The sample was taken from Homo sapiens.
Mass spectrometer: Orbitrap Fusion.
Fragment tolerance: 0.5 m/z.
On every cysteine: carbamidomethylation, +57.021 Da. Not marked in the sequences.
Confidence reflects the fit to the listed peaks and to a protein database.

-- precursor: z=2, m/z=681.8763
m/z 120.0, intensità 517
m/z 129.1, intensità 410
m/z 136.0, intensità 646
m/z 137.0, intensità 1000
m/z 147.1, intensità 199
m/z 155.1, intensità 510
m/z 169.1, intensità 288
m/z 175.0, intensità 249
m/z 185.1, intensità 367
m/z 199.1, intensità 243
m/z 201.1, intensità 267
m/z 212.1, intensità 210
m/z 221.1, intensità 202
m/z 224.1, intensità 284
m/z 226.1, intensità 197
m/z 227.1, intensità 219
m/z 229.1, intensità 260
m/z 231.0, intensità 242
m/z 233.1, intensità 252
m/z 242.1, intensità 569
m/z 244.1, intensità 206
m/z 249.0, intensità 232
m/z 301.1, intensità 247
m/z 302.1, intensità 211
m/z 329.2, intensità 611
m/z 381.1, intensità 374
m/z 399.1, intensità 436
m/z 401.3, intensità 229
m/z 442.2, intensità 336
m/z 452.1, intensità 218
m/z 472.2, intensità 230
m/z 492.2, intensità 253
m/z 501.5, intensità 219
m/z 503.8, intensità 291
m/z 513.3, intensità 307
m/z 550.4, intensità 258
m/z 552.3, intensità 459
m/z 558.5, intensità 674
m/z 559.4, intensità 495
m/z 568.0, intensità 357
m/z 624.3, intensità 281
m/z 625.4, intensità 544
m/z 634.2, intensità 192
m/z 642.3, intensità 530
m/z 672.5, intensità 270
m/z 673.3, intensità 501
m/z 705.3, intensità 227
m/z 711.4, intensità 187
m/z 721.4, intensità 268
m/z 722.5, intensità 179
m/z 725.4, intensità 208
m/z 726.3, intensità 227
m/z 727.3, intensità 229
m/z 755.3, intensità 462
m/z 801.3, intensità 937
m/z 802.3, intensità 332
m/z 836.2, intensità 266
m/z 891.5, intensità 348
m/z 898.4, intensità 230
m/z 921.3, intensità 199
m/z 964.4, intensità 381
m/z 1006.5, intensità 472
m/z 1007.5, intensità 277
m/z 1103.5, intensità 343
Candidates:
#1 LDQDK[Label:13C(6)15N(2)]IEALSSK[Label:13C(6)15N(2)] - high
Chemical formula: C45[13C]12H99N11[15N]4O22
Theoretical neutral mass: 1361.7373 Da
Mass error: +0.5 ppm
Explained intensity: 38%
Backbone bonds with an ion: 10 of 11
Source protein: TNF receptor-associated factor 2 (TRAF2, Q12933)
Location: 309-320
Fragment ions: y1-H2O (137.0), y1 (155.1), a2 (201.1), y2-H2O (224.1), b2 (229.1), y2 (242.1), y3 or a3 (329.2), y4 (442.2), b4 (472.2), y9^2+ (503.8), y5 (513.3), y10^2+ (568.0), y6-H2O (624.3), y11^2+ (625.4), y6 (642.3), b6 (721.4), y7 (755.3), y8 (891.5), b8 (921.3), y9 (1006.5), y9 isotope (1007.5)